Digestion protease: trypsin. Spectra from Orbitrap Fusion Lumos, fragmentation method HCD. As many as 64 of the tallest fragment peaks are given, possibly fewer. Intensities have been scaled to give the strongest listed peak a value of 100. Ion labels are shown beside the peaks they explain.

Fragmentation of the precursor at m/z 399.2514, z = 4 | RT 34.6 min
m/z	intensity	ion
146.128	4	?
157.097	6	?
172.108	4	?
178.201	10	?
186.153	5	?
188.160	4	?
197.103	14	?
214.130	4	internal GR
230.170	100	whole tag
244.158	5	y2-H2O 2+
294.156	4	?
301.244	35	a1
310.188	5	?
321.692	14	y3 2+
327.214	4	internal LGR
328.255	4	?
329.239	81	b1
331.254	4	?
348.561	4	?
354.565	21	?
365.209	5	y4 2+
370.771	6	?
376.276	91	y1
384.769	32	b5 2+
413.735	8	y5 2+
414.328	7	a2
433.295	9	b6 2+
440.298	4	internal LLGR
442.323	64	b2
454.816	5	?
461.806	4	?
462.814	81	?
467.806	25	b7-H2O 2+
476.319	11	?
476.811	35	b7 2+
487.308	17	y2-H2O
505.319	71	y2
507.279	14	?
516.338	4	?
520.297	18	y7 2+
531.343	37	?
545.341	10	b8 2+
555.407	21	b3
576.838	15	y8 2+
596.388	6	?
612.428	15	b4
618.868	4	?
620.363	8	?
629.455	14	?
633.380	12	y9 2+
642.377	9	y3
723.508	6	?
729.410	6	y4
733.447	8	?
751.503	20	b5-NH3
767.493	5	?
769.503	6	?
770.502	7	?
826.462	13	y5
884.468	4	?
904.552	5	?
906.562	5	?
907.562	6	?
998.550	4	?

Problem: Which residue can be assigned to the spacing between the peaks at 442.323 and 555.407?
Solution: The two peaks differ by 113.084; this matches leucine or isoleucine (L/I), residue mass 113.084.

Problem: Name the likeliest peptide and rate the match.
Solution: (tmt)-VLLGRPSHEK(tmt) [high]

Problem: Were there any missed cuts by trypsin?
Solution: Missed cleavages: none.

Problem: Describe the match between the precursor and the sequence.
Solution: Error -0.2 ppm vs. calculated m/z 399.2515.

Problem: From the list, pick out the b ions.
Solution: b1, b2, b3, b4, b5, b6, b7 and b8.

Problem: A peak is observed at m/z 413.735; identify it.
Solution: Peak at m/z 413.735, assigned y5 2+: the last 5 residues (PSHEK), charge 2+.